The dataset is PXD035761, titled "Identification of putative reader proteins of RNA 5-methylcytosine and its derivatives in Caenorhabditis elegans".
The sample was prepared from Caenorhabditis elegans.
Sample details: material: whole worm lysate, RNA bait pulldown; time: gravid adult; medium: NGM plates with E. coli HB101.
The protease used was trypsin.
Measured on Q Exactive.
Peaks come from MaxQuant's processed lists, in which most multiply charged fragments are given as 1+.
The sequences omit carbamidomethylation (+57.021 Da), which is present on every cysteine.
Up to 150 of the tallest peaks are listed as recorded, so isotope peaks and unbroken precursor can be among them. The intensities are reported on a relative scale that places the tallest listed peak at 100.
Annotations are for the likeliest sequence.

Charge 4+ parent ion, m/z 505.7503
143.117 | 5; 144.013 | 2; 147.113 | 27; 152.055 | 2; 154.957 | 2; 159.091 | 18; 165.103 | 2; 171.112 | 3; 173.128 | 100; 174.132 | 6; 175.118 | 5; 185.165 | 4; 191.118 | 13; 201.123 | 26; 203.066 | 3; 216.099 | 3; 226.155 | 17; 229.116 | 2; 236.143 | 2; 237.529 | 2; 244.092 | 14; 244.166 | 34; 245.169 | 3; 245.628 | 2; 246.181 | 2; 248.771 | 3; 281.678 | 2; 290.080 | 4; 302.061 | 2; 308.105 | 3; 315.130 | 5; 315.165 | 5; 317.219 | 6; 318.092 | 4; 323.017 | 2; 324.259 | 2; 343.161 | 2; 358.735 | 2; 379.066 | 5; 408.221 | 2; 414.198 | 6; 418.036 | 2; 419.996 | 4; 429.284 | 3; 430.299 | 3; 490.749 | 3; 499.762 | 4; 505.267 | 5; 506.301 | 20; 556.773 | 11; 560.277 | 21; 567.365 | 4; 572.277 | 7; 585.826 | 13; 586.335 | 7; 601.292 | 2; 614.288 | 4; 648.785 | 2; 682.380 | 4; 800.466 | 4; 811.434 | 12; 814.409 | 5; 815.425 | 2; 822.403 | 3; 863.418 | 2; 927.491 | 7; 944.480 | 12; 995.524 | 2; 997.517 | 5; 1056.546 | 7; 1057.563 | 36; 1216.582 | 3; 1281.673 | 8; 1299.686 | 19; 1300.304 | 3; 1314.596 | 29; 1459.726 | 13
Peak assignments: 147.113 y1; 244.166 y2; 429.284 y4; 815.425 y7; 408.221 y7^2; 944.480 y8; 1057.563 y9; 585.826 y10^2; 1299.686 y11; 1459.726 y12; 244.092 b3; 343.161 b4; 414.198 b5; 226.155 y2-H2O; 1281.673 y11-H2O; 216.099 a3; 315.165 a4; 245.169 y2 M+1
Rank 1: GGEVAFCELLEDRN(deam)GKPK (95%)
Mods: deamidation on N14 | Theoretical neutral mass: 2018.9731 Da | Precursor mass error: -0.5 ppm | From protein: RRM domain-containing protein (sup-46, Q9XVS2) | Species: Caenorhabditis elegans | Observed mass: 2018.972 Da | Order not shown by the fragments: G1-E3, D12-N14, G15-K16